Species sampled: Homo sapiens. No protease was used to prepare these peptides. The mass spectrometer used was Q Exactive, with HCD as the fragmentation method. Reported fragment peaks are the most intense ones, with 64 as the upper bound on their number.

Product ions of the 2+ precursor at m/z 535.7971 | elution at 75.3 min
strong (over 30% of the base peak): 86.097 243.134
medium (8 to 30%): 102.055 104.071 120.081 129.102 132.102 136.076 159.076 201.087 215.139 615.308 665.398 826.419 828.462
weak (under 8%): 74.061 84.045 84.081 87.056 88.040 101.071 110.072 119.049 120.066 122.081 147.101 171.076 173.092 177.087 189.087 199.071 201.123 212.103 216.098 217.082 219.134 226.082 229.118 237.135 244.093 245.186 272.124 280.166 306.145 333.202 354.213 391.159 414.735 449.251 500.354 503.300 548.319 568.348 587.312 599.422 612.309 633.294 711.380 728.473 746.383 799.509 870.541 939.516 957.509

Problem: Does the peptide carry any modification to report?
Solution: No.

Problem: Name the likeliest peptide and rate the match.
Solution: IEYPTLHVV (confidence 0.99)

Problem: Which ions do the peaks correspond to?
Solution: 74.061 immonium T; 84.045 immonium E-H2O; 86.097 immonium L/I; 102.055 immonium E; 110.072 immonium H; 136.076 immonium Y; 215.139 a2; 237.135 internal-HV; 243.134 b2; 333.202 y6++; 354.213 y3; 414.735 y7++; 449.251 internal-PTLH; 548.319 internal-PTLHV; 568.348 y5; 665.398 y6; 828.462 y7; 957.509 y8